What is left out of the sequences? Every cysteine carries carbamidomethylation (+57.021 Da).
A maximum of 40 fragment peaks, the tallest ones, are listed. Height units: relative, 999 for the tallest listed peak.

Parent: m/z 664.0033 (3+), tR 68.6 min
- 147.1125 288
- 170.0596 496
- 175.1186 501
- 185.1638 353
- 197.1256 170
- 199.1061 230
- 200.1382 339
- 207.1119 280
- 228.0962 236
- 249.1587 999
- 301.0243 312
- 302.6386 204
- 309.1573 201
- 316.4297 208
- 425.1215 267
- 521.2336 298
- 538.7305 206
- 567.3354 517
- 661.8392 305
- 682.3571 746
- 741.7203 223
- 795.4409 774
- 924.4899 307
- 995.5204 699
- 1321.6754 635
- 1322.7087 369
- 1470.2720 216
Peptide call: IYGTSFPTQAELDAHLAR
Confidence: strong
Alternative assignments: none
Mods: none | Monoisotopic mass: 1988.9956 Da | Explained intensity: 52% | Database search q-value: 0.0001 | From protein: Threonine--tRNA ligase (thrS, A0A0K2G831) | Order taken from the database: I1-F6, P7-Q9, A14-A17
Peak assignments: 175.1186 -> y1, 199.1061 -> internal PT, 249.1587 -> a2, 567.3354 -> y5, 682.3571 -> y6, 795.4409 -> y7, 924.4899 -> y8, 995.5204 -> y9, 1321.6754 -> y12

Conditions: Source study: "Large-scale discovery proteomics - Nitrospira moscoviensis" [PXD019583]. The analysed material came from Nitrospira moscoviensis. Conditions of this sample: run type: fraction series; strain: M-1; genome: NZ_CP011801.1; material: cells; medium: NOB mineral salts medium with nitrite; setting: membrane bioreactor, steady state; extract: soluble protein fraction, high pH reversed-phase fractionated; fraction: high pH fraction 7. Digestion: trypsin. Instrument: Q Exactive.